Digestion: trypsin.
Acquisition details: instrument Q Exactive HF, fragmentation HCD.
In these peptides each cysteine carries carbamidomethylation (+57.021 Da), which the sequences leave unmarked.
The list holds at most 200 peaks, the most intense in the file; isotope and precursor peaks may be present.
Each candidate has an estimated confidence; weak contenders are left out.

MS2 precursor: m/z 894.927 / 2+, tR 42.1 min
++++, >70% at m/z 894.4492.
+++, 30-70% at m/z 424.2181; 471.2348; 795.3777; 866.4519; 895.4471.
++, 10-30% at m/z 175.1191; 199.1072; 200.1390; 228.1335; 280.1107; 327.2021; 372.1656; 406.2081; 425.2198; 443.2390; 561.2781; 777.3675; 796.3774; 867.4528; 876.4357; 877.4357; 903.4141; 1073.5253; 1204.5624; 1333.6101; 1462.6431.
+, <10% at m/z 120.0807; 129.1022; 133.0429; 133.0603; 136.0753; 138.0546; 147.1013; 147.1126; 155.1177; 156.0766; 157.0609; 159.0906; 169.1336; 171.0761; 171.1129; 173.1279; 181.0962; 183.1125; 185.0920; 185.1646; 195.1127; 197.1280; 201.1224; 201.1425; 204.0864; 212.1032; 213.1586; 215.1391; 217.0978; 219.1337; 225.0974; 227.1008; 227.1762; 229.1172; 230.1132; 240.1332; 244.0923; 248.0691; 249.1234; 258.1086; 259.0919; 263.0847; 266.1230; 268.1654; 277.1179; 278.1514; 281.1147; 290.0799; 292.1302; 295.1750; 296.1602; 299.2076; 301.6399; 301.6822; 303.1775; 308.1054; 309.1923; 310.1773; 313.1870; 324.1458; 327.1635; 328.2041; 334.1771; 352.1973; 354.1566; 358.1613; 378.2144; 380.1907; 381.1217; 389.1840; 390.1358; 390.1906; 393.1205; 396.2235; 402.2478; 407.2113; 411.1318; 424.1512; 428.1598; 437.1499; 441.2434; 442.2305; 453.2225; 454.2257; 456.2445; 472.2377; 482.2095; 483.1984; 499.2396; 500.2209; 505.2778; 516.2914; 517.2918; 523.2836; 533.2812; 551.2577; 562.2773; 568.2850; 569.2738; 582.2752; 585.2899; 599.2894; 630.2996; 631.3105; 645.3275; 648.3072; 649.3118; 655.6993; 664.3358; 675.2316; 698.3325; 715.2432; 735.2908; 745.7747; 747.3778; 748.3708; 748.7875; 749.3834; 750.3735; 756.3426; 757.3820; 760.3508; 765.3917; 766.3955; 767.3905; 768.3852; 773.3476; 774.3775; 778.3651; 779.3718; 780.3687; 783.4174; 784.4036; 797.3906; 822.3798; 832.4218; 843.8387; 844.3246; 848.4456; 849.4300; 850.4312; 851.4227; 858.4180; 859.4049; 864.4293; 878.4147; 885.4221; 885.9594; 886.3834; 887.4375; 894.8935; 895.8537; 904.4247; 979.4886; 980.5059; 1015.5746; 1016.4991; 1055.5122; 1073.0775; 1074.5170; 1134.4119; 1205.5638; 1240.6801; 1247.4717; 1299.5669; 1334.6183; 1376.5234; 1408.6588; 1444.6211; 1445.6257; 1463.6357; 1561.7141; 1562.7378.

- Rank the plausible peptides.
  NLVEEMGIEEENVQR 99%

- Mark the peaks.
  y1 = 175.12, y2 = 303.18, y3 = 402.25, y4 = 516.29, y5 = 645.33, y6 = 774.38, y7 = 903.41, y8 = 1016.50, y9 = 1073.53, y10 = 1204.56, y11 = 1333.61, y12 = 1462.64, y13 = 1561.71, b2 = 228.13, b3 = 327.20, b4 = 456.24, b5 = 585.29, b7 = 773.35, y7-H2O = 885.42, y7-NH3 = 886.38, y9-H2O = 1055.51, y12-H2O = 1444.62, b3-H2O = 309.19, b3-NH3 = 310.18, a2 = 200.14, a3 = 299.21, int. VEE = 358.16, int. EEM = 390.14, a2 isotope = 201.14, b3 isotope = 328.20, y4 isotope = 517.29, y7 isotope = 904.42, y10 isotope = 1205.56, y11 isotope = 1334.62, y12-H2O isotope = 1445.63, y12 isotope = 1463.64

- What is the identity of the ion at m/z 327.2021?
  That's b3 at m/z 327.2021, in other words the first 3 residues (NLV), charge 1+.

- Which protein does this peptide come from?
  Probasin (Pbsn, O08976), residues 147 to 161.

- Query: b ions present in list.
  b2, b3, b4, b5 and b7.

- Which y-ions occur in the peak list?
  y1, y2, y3, y4, y5, y6, y7, y8, y9, y10, y11, y12 and y13.